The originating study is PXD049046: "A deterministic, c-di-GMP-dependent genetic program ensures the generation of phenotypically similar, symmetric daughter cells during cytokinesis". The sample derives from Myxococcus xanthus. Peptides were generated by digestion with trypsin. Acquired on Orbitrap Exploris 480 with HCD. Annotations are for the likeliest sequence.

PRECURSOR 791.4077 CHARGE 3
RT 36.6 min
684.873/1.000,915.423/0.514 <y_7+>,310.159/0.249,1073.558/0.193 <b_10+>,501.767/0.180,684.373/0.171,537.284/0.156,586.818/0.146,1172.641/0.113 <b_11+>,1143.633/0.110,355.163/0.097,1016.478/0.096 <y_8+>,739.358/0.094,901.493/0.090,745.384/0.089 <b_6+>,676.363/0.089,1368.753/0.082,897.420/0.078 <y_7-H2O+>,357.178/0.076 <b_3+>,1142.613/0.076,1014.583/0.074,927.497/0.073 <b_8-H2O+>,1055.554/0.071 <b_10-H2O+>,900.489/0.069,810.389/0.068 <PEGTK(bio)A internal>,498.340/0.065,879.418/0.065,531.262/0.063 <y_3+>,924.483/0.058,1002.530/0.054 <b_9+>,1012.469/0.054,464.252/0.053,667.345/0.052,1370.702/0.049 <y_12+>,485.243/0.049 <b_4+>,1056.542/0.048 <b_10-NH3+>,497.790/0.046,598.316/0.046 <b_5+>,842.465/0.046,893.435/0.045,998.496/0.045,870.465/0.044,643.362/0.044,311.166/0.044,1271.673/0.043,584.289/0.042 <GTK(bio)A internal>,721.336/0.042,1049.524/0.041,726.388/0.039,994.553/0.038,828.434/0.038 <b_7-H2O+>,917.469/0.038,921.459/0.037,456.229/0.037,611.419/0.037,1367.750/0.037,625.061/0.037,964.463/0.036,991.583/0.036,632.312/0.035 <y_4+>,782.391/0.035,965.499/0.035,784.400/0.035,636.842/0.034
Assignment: LQDQLFTVGAVLATPEGTK(bio)AS (90%)
Formula: C105H170N26O34S
Precursor error: -3.4 ppm
Backbone bonds with an ion: 11 of 20
Residues the ladder does not order: L1-D3, T7-G9, L12-A13, P15-G17, K19-S21